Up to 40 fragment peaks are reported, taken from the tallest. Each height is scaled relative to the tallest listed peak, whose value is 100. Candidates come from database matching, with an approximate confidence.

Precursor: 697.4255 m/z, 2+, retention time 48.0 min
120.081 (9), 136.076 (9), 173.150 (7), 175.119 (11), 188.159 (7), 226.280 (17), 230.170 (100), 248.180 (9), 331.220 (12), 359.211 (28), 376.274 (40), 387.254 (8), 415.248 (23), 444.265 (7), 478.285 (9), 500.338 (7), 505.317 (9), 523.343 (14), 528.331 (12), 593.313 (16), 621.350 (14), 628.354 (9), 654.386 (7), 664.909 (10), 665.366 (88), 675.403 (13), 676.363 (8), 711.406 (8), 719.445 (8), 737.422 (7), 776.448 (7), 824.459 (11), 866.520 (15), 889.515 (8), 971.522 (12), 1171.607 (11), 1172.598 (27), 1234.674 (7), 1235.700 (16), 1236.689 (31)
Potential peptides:
1) [TMT6plex]-GQIFTLEK[TMT6plex] | very strong, 99%
Modified residues: a TMT 6/10/11-plex tag on the N-terminus and a TMT 6/10/11-plex tag on K8; Elemental formula: C59[13C]8H110N12[15N]2O17; Intensity explained: 37%; Neutral mass: 1392.836 Da; Order not fixed by the main ion series: G1-Q2
Fragment assignments: imm F 120.081; tag ion 230.170; y1 376.274; a2 387.254; b2 415.248; a3 500.338; y2 505.317; b3 528.331; b4 675.403; y4 719.445; b5 776.448; y5 866.520

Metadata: The sample is from Homo sapiens. The sample: strain: SaOS-2; material: osteosarcoma cells; tmt mix: MST4 overexpression and empty vector control, three replicates each. The proteins were cleaved with trypsin. These are HCD spectra acquired on Orbitrap Fusion.